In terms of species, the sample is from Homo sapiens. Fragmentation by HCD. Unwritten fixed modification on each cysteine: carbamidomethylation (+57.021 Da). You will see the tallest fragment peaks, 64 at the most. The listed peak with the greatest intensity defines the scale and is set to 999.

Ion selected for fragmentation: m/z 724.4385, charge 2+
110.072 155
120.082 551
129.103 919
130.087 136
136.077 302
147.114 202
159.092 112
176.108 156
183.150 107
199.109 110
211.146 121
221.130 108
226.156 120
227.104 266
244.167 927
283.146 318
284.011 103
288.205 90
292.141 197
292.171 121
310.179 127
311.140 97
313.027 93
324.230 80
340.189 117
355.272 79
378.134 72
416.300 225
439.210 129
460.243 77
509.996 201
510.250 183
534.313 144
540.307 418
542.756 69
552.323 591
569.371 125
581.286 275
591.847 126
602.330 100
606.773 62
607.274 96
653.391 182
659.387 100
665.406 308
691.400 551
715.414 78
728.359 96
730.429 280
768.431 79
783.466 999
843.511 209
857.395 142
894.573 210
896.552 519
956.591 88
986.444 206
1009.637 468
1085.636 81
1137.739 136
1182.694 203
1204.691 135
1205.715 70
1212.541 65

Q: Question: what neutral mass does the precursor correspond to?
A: Using (m/z − 1.00728) × 2, the mass is 1446.862 Da.

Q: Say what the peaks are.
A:
783.466 y7+
244.167 y2+
129.103 y1-H2O+
552.323 b4+
120.082 immonium F
896.552 y8+
1009.637 y9+
540.307 int(PLLTD)
283.146 a2+
665.406 b5+
136.077 immonium Y
147.114 y1+
534.313 b4-H2O+
1137.739 y10+
130.087 y1-NH3+
569.371 y10++
211.146 int(IP)
226.156 y2-H2O+
183.150 int(IP-CO)
311.140 b2+
324.230 int(IIP)
355.272 int(KII)
460.243 y4+

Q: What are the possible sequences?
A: FYKIIPLLTDPK, probability 99%

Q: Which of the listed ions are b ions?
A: b2, b4 and b5.

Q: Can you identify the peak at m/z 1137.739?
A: What appears at m/z 1137.739 is y10+, namely the last 10 residues (KIIPLLTDPK), charge 1+.

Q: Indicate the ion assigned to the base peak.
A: m/z 783.466 corresponds to y7+, i.e. the last 7 residues (PLLTDPK), charge 1+.

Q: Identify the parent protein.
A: Epoxide hydrolase 1 (EPHX1, P07099), residues 157 to 168.